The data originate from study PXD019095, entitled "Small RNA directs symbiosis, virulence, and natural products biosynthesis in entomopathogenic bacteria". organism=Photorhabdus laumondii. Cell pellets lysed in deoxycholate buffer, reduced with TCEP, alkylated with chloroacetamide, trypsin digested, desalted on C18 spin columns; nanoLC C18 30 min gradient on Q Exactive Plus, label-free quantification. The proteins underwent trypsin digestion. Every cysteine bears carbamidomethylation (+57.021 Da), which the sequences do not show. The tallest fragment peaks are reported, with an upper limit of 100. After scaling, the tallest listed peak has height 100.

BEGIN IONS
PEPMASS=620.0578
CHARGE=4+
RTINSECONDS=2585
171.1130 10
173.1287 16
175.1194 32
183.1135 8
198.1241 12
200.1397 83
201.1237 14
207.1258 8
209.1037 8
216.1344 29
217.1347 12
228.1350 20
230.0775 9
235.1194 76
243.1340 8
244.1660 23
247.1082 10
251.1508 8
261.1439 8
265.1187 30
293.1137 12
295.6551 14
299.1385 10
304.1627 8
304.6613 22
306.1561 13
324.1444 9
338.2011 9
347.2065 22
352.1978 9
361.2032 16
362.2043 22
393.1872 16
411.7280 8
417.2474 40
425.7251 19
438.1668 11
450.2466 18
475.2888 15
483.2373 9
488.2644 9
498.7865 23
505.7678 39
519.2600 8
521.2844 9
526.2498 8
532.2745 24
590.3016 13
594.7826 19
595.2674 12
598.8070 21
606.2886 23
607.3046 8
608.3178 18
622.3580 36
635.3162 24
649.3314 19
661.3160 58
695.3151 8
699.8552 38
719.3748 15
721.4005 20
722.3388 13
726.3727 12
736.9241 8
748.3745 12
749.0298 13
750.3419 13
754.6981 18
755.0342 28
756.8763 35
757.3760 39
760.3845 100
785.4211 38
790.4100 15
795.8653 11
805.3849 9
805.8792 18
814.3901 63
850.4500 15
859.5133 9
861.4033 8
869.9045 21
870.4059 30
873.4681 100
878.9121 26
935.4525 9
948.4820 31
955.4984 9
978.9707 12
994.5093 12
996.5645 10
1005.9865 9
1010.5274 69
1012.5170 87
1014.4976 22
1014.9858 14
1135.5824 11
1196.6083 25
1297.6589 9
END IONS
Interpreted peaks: 175.1194 y1 +R, 304.1627 y2 +E, 417.2474 y3 +I, 532.2745 y4 +D, 661.3160 y5 +E, 760.3845 y6 +V, 873.4681 y7 +L, 1010.5274 y8 +H, 505.7678 y8++, 1196.6083 y9 +W, 598.8070 y9++, 1297.6589 y10 +T, 649.3314 y10++, 699.8552 y11++ +T, 756.8763 y12++ +N, 814.3901 y13++ +N[Deamidated], 878.9121 y14++ +E, 935.4525 y15++ +L, 978.9707 y16++ +S, 1014.4976 y17++ +A, 754.6981 y19+++ +PH, 216.1344 b2 +SK, 450.2466 b4 +PH, 521.2844 b5 +A, 261.1439 b5++, 608.3178 b6 +S, 304.6613 b6++, 721.4005 b7 +L, 361.2032 b7++, 850.4500 b8 +E, 425.7251 b8++, 483.2373 b9++ +N[Deamidated], 805.3849 y13-H2O++, 805.8792 y13-NH3++, 869.9045 y14-H2O++, 870.4059 y14-NH3++, 198.1241 b2-H2O, 590.3016 b6-H2O, 295.6551 b6-H2O++, 352.1978 b7-H2O++, 173.1287 internal-SL-CO, 183.1135 internal-SL-H2O, 201.1237 internal-SL, 207.1258 internal-PH-CO, 209.1037 internal-HA, 230.0775 internal-N[Deamidated]N, 235.1194 internal-PH, 243.1340 internal-LE, 251.1508 internal-HL, 306.1561 internal-PHA, 324.1444 internal-WH, 393.1872 internal-PHAS, 526.2498 internal-TTWH, 635.3162 internal-PHASLE, 755.0342 y19+++ isotope, 757.3760 y12++ isotope, 1014.9858 y17++ isotope
Top hit: SKPHASLEN[Deamidated]NTTWHLVEDIER [favoured, 80%]; alternatively SKPHASLENN[Deamidated]TTWHLVEDIER [outside chance, 20%]
Same sequence; the site is what is uncertain.
Taxon: Photorhabdus laumondii
Measured neutral mass: 2476.202 Da